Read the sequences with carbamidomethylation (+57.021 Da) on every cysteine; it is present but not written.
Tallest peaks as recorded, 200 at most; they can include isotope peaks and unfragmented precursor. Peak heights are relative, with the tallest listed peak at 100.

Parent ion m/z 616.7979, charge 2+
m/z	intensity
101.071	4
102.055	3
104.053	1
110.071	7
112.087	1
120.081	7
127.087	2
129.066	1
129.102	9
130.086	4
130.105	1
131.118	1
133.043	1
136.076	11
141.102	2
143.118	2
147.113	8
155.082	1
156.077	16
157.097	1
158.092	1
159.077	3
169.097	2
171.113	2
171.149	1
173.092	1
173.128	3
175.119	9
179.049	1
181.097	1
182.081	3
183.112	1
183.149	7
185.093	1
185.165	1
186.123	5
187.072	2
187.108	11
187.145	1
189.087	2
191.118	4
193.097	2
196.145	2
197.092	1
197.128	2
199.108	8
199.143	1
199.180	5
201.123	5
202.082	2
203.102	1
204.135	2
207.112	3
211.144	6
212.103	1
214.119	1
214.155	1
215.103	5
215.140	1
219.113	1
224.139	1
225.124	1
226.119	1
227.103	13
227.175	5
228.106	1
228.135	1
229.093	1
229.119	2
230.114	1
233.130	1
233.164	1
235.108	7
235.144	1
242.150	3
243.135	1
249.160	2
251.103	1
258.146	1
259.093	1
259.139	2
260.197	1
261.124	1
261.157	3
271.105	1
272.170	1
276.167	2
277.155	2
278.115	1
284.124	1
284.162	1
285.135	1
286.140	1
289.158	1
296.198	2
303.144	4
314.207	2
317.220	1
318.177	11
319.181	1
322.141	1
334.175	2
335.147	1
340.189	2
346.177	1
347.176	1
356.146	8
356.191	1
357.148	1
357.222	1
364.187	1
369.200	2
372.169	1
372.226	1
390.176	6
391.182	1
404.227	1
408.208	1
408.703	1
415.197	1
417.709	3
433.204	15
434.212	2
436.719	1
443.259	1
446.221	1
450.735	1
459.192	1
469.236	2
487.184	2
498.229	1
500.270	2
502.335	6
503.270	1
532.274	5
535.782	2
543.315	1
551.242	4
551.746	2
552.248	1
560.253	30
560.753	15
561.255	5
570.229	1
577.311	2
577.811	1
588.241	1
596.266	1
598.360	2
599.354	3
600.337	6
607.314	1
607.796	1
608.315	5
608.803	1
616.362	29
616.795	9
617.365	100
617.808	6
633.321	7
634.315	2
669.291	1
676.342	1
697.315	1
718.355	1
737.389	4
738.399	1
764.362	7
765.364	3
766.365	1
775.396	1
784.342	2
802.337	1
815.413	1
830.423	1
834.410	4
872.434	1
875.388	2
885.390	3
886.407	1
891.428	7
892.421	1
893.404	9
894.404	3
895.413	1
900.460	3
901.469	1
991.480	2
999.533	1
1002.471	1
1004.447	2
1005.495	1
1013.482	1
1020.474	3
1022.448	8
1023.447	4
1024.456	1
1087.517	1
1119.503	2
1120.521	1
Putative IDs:
1) LPEEMTVN[+0.9840]GGGK, confident, 99%
PTMs: deamidation on N8
Explained intensity: 32%
Bonds covered: 11 of 11
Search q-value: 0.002
Measured neutral mass: 1231.581 Da
Peak identities: y1 = 147.113, y2 = 204.135, y3 = 261.157, y4 = 318.177, y5 = 433.204, y6 = 532.274, y7 = 633.321, y8 = 764.362, y9 = 893.404, y10 = 1022.448, y11 = 1119.503, y11++ = 560.253, b2 = 211.144, b3 = 340.189, y1-H2O = 129.102, y1-NH3 = 130.086, y2-H2O = 186.123, y2-NH3 = 187.108, y9-H2O = 875.388, y11-H2O++ = 551.242, a2 = 183.149, p-H2O++ = 607.796, p++ = 616.795, internal-PEE = 356.146, internal-PEEM = 487.184, immonium E = 102.055, immonium M = 104.053, y1-H2O isotope = 130.105, y4 isotope = 319.181, internal-PEE isotope = 357.148, y11-H2O++ isotope = 551.746, y11-H2O++ 2nd isotope = 552.248, y11++ isotope = 560.753, y11++ 2nd isotope = 561.255, y8 isotope = 765.364, y8 2nd isotope = 766.365, y9 isotope = 894.404, y9 2nd isotope = 895.413, y10 isotope = 1023.447, y10 2nd isotope = 1024.456

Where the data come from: Organism: Arabidopsis thaliana. Anthers at flower stages 12-15 were collected; proteins were immunoprecipitated via the FLAG or GFP tag and analysed by LC-MS/MS on an LTQ instrument. Sample details: material: anthers; time: flower stage 12-15; genotype: QQS overexpression (35S:QQS-GFP); extract: anti-GFP immunoprecipitation. Digestion protease: trypsin. Recorded with HCD fragmentation (instrument: LTQ).